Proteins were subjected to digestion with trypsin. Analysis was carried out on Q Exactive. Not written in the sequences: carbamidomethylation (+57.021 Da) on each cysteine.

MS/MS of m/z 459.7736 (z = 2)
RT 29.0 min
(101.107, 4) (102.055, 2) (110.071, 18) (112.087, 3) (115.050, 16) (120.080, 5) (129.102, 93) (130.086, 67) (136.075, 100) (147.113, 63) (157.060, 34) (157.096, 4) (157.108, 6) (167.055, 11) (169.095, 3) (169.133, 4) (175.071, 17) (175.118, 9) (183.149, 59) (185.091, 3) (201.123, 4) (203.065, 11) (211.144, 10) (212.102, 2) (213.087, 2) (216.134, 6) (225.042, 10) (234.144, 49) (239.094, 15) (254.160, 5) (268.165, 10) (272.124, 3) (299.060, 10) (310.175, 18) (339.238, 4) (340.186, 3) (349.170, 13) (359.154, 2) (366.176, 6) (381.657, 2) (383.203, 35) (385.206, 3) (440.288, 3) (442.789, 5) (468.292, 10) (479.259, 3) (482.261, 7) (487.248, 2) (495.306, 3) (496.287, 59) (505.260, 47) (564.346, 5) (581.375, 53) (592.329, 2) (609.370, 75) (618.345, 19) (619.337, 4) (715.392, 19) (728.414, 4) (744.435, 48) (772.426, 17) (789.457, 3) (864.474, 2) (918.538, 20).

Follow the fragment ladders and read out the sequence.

The neutral mass is 917.533 Da for the 2+ precursor at m/z 459.7736.

With a proton (1.007) as the starting point, the b ladder from the N-terminus reads:
b2 254.160: +253.153 = maybe P + R; order not shown
b3 383.203: +129.043 = E
b4 496.287: +113.084 = L/I
b5 609.370: +113.083 = L/I
b6 772.426: +163.056 = Y
Interval from the last b ion to the full peptide (MH+ less H2O): 128.10 = K

These steps get as far as <gap 253.153>ELLYK, leaving the gaps open. L stands for leucine or isoleucine, which have the same mass.

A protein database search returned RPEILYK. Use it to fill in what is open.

RP weighs 253.154, for the gap of 253.153.
The peptide's calculated mass is 917.533 Da.

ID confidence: 0.98
Peak labels: 136.075 Y immonium, 129.102 y1-H2O, 609.370 b5, 130.086 y1-NH3, 147.113 y1, 496.287 b4, 581.375 a5, 744.435 a6, 383.203 b3, 918.538 precursor, 310.175 y2, 772.426 b6, 468.292 a4, 366.176 b3-NH3, 254.160 b2, 101.107 K immonium, 479.259 b4-NH3, 340.186 int. PEI, 112.087 R-NH3 immonium, 102.055 E immonium
Probably co-isolated: SDPIGVDSK, charge 2, m/z 459.23; its peaks: 203.065 b2, 234.144 y2, 349.170 y3, 505.260 y5, 618.345 y6, 715.392 y7